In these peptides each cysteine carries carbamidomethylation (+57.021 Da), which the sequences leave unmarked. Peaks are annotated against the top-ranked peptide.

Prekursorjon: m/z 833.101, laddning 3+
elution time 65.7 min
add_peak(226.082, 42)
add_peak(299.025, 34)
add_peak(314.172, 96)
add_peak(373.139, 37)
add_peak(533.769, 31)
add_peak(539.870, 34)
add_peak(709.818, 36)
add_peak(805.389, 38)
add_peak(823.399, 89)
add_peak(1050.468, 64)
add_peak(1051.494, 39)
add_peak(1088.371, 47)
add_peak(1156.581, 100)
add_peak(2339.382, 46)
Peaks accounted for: 823.399 y7, 1156.581 y10 +PVH, 314.172 b3 +AIE, 805.389 y7-H2O
Interpretation: AIEMLGGELGSK(+42.01)IPVHPNDHVNK (about even)
Observed mass: 2496.281 Da

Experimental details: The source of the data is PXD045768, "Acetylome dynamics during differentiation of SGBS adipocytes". In terms of species, the sample is from Homo sapiens. The digest was prepared with trypsin. Mass spectrometer used: Q Exactive HF.